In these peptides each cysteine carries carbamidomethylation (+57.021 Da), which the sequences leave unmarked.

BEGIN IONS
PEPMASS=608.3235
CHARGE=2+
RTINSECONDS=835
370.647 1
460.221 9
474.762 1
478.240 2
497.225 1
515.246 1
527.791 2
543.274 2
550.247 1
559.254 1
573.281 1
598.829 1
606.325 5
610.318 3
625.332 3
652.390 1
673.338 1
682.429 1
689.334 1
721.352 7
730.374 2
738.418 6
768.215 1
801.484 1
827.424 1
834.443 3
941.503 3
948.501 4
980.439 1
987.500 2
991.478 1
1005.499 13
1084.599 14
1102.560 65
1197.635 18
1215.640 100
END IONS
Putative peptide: LPGNLDKW[Oxidation]EK
Estimated confidence: fair, 65%
Other candidates: n/a
Observed mass: 1214.632 Da
Peak labels: y(4) at 606.33 | y(5) at 721.35 | y(6) at 834.44 | y(8) at 1005.50 | y(9) at 1102.56 | b(6) at 610.32 | b(7) at 738.42 | y(3)-H2O at 460.22 | y(8)-H2O at 987.50 | y(9)-NH3 2+ at 543.27 | parent at 1215.64 | internal PGNLDK at 625.33

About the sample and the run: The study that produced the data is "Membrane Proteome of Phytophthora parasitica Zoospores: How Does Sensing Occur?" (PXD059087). organism=Phytophthora nicotianae. Proteolysis was carried out with trypsin. MS used: timsTOF Pro.